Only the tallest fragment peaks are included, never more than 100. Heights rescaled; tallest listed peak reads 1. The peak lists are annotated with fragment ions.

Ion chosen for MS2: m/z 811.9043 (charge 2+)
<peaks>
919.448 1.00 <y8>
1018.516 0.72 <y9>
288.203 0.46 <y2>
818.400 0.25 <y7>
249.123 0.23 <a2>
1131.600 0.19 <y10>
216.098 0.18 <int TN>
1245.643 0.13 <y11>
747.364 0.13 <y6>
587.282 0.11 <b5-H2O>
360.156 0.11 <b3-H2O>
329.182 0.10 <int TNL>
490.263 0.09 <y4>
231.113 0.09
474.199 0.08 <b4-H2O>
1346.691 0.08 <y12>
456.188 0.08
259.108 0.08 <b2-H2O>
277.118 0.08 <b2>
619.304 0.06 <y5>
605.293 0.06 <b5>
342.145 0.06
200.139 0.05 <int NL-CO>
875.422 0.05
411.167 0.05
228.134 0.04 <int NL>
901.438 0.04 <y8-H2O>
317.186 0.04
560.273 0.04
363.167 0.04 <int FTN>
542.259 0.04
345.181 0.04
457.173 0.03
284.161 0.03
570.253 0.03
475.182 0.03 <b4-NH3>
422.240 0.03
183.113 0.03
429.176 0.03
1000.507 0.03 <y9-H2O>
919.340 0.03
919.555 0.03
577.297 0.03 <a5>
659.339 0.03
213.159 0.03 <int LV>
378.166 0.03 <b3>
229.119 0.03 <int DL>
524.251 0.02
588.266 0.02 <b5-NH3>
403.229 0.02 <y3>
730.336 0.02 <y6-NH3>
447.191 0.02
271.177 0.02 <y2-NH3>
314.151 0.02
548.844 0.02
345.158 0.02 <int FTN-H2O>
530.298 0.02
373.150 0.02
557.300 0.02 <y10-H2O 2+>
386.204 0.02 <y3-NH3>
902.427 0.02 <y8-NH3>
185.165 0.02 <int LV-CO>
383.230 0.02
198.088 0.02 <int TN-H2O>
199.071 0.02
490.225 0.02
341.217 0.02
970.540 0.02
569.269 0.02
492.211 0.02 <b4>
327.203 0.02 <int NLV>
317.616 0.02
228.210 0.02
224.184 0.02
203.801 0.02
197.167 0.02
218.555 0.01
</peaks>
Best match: EFTNLVTAQESDLR
Certainty: near certain
Modified residues: none; Formula: C69H111N19O26; Theoretical neutral mass: 1621.7948 Da; Precursor error: -0.4 ppm; Share of listed intensity explained: 81%; Protein: Transcriptional regulator (CT1569, Q8KC57); Location: 91-104; Observed mass: 1621.794 Da

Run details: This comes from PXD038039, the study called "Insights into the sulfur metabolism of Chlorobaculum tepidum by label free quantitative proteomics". The sample analysed here came from Chlorobaculum tepidum TLS. Sample conditions: material: extracellular sulfur globules; time: 20 hours post incubation. The protease used was trypsin. Precursors were fragmented using HCD.